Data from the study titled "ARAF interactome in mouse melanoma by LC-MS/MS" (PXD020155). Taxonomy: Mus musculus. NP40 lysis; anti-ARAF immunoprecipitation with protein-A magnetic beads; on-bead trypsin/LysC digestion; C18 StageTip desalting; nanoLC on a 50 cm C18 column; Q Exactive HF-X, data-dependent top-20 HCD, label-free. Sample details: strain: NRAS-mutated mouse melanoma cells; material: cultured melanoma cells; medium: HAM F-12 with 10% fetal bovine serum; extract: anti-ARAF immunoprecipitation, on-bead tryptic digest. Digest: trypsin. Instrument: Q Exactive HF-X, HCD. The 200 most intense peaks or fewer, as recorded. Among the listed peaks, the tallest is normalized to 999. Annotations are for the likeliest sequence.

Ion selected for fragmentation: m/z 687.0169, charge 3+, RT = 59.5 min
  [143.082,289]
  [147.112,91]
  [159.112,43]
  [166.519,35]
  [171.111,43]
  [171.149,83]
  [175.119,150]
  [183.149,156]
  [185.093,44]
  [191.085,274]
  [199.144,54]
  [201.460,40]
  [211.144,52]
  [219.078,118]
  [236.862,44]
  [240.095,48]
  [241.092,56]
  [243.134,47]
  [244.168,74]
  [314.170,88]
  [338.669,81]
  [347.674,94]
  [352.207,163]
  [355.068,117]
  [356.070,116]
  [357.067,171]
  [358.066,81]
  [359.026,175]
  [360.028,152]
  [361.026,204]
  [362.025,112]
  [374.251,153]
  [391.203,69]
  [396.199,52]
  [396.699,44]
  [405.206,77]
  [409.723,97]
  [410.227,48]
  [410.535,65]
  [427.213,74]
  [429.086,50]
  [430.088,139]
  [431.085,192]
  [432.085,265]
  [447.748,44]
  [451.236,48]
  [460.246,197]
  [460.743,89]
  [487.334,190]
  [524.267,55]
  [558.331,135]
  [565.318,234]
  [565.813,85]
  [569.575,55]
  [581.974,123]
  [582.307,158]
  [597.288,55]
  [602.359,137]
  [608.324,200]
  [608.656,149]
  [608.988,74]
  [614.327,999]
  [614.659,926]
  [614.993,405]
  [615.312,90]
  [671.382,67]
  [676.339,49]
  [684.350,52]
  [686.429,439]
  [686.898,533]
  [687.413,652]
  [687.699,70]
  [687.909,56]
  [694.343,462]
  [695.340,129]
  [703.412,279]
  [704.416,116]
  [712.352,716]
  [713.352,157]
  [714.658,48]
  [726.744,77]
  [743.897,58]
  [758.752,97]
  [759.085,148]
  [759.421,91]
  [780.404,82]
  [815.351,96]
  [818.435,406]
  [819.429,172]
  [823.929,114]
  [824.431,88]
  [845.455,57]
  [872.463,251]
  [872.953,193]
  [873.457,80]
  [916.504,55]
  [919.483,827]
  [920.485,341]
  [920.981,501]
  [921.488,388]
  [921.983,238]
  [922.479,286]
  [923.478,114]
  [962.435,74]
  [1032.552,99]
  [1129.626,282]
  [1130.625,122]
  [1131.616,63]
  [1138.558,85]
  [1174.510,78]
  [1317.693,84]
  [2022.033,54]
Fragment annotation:
* 175.119 = y1
* 374.251 = y3
* 487.334 = y4
* 244.168 = y4++
* 602.359 = y5
* 703.412 = y6
* 352.207 = y6++
* 818.435 = y7
* 409.723 = y7++
* 919.483 = y8
* 460.246 = y8++
* 1032.552 = y9
* 1129.626 = y10
* 565.318 = y10++
* 1317.693 = y12
* 780.404 = y14++
* 823.929 = y15++
* 872.463 = y16++
* 581.974 = y16+++
* 920.981 = y17++
* 614.327 = y17+++
* 219.078 = b2
* 451.236 = y8-H2O++
* 191.085 = a2
* 524.267 = internal PPSLE
* 410.227 = y7++ isotope
* 582.307 = y16+++ isotope
* 614.659 = y17+++ isotope
* 614.993 = y17+++ 2nd isotope
* 704.416 = y6 isotope
* 824.431 = y15++ isotope
* 920.485 = y8 isotope
* 921.488 = y17++ isotope
* 921.983 = y17++ 2nd isotope
* 922.479 = y17++ 3rd isotope
* 1130.625 = y10 isotope
Putative peptide: SMPPSLETSPITDTDLAKR (99%)
Modifications: none
Calculated mass: 2058.0303 Da
Mass error: -0.7 ppm
Intensity explained: 49%
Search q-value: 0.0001
From protein: E3 ubiquitin-protein ligase MYCBP2 (Mycbp2, Q7TPH6)
Protein positions: 3524-3542
Species: Mus musculus
Observed mass: 2058.029 Da